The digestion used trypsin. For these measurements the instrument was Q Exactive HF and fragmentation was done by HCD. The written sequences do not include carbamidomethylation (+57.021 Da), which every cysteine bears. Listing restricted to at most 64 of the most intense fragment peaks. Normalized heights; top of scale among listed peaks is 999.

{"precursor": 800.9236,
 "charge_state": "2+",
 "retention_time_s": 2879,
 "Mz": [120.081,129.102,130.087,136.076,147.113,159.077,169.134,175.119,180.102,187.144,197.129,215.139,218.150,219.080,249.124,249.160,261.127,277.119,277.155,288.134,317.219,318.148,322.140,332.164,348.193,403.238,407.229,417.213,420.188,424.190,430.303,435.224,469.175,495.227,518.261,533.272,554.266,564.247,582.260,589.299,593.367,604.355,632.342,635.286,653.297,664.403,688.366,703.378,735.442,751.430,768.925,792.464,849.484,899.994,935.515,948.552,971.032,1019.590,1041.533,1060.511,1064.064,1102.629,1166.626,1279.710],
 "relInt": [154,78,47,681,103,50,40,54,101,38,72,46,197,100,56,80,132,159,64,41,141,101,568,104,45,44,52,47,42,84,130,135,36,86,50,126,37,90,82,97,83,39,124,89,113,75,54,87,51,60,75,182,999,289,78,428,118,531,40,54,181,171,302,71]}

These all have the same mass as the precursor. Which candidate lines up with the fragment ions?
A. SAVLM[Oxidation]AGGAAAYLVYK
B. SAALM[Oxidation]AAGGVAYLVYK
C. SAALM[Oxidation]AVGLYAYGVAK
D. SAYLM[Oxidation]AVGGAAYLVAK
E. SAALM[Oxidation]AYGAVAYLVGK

SAYLM[Oxidation]AVGGAAYLVAK, choice D.

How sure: 0.99
Interpreted peaks: y1 147.11; y2 218.15; y3 317.22; y4 430.30; y5 593.37; y6 664.40; y7 735.44; y8 792.46; y9 849.48; y10 948.55; y11 1019.59; y12 1166.63; y13 1279.71; b2 159.08; b3 322.14; b4 435.22; b5 582.26; b6 653.30; y1-H2O 129.10; y1-NH3 130.09; y12-CH4SO 1102.63; b4-H2O 417.21; b5-CH4SO 518.26; b5-H2O 564.25; b6-CH4SO 589.30; b6-H2O 635.29; b7-CH4SO 688.37; a4 407.23; a5 554.27; parent-CH4SO 2+ 768.93; internal M[Oxidation]A 219.08; internal YL-CO 249.16; internal LM[Oxidation] 261.13; internal YL 277.16; internal M[Oxidation]AV 318.15; internal LM[Oxidation]A 332.16; internal AYL 348.19; internal YLM[Oxidation] 424.19; internal AYLM[Oxidation] 495.23; imm(Y) 136.08